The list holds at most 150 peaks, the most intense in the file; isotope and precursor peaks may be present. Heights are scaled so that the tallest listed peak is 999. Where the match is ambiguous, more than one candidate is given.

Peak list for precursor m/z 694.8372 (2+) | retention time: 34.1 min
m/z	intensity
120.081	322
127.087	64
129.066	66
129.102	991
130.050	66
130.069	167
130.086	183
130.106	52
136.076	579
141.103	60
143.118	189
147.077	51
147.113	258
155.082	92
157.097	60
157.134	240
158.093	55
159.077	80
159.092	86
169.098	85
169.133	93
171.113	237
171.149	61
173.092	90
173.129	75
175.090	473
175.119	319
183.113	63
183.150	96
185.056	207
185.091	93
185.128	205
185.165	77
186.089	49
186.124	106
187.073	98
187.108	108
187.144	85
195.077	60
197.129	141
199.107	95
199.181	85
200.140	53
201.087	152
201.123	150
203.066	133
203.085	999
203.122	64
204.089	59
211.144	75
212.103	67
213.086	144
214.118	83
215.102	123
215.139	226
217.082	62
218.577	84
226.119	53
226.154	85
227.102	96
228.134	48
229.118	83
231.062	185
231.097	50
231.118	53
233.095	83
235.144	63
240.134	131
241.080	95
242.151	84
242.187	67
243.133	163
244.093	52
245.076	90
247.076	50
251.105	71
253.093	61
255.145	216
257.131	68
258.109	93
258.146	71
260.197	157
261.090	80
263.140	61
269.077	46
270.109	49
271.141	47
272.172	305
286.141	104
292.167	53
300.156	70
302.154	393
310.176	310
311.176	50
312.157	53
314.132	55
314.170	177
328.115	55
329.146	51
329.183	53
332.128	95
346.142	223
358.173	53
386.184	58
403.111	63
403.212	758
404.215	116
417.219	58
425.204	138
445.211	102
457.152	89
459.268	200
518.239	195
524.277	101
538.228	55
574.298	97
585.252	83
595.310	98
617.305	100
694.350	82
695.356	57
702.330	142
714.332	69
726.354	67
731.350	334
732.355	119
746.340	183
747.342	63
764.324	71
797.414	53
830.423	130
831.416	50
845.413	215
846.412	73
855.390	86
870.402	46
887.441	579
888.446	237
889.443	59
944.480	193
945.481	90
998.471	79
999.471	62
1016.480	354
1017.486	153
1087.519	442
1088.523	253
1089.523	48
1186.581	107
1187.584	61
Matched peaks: b2 = 203.085, y3 = 403.212, y8 = 887.441, a2 = 175.090, y10 = 1087.519, b3 = 302.154, y9 = 1016.480, y6 = 731.350, y1 = 175.119, y2 = 272.172, y10 iso1 = 1088.523, y8 iso1 = 888.446, int. VDM = 346.142, y2-NH3 = 255.145, y4 = 518.239, y9 iso1 = 1017.486, y7 = 830.423, y6 iso1 = 732.355, y3 iso1 = 404.215, y11 = 1186.581, int. EGV = 286.141, y5 = 617.305, int. AEG = 258.109, int. AVA = 242.151, y9-H2O = 998.471, int. VAE = 300.156, y9-H2O iso1 = 999.471, y11 iso1 = 1187.584, b2 iso1 = 204.089, y8 iso2 = 889.443, y3-NH3 = 386.184, y1-NH3 = 158.093, int. NVD = 329.146, y10 iso2 = 1089.523, int. GVN = 271.141
Peptide candidates: {"MAVAEGVNVDMPR": "secure"}
Elemental formula: C57H97N17O19S2; Calculated mass: 1387.6588 Da; Mass error: +0.7 ppm; Share of listed intensity explained: 37%; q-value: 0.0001; Precursor neutral mass: 1387.660 Da; Stretches of unproven order: M1-A2

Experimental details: Conditions of this sample: organism: Alternaria alternata; material: resting conidia. Peptides were produced with trypsin as the protease. Recorded on Q Exactive.